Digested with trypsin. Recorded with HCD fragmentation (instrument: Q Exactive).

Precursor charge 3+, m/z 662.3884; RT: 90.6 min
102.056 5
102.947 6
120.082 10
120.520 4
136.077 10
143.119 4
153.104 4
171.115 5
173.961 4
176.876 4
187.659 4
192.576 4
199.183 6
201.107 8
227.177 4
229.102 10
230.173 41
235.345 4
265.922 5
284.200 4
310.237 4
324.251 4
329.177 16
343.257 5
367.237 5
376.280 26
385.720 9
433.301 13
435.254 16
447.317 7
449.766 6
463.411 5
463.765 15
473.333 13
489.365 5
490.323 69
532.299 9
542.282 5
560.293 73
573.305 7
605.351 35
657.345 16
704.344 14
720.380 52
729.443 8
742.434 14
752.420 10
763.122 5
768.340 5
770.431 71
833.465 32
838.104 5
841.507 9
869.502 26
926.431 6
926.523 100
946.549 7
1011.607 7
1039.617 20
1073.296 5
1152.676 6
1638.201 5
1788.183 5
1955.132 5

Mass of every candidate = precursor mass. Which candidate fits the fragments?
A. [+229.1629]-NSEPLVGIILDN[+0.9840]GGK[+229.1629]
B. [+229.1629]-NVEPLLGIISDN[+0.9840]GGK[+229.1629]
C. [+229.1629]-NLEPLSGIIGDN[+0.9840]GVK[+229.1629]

(A)

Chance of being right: 99%
Interpreted peaks: {"b7": 926.523, "b3": 560.293, "b5": 770.431, "y3": 490.323, "y5": 720.380, "intact tag": 230.173, "y4": 605.351, "y6": 833.465, "b6": 869.502, "y1": 376.280, "b8": 1039.617, "b4": 657.345, "a5": 742.434, "y2": 433.301, "b5-H2O": 752.420, "a3": 532.299, "a6": 841.507, "a8": 1011.607, "y7": 946.549, "int. II-CO": 199.183, "int. PLVG": 367.237, "b3-H2O": 542.282, "Imm-E": 102.056, "int. GI": 171.115, "int. GII": 284.200, "int. II": 227.177, "int. GI-CO": 143.119}